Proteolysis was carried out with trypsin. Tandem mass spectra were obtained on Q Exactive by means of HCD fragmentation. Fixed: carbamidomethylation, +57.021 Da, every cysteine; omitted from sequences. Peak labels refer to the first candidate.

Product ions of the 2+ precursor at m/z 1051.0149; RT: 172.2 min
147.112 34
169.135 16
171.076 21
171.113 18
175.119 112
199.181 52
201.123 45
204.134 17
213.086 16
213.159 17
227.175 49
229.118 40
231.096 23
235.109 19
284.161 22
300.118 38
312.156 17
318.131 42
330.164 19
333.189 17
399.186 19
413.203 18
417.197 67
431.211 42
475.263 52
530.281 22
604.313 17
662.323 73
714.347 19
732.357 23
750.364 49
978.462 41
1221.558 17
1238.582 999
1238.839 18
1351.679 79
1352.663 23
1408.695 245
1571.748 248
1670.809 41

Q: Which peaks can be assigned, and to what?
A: 175.119 is y1, 333.189 is y3, 475.263 is y5, 604.313 is y6, 978.462 is y9, 1238.582 is y11, 1351.679 is y12, 1408.695 is y13, 1571.748 is y14, 1670.809 is y15, 201.123 is b2, 431.211 is b4, 530.281 is b5, 750.364 is b7, 1221.558 is y11-NH3, 284.161 is b3-H2O, 413.203 is b4-H2O, 732.357 is b7-H2O, 171.113 is int GL, 213.086 is int TE-H2O, 229.118 is int EV, 231.096 is int TE, 300.118 is int STE-H2O, 312.156 is int TEV-H2O, 318.131 is int STE, 330.164 is int TEV, 417.197 is int STEV

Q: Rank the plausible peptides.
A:
#1 ISTEVYGLPYTCLEAATGR: 99%

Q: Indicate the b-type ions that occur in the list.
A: b2, b4, b5 and b7.

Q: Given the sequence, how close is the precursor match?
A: Theoretical m/z 1051.0172; mass error -2.1 ppm.

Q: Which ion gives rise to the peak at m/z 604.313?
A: It is y6 at m/z 604.313: the last 6 residues (EAATGR), charge 1+.

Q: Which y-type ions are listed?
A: y1, y3, y5, y6, y9, y11, y12, y13, y14 and y15.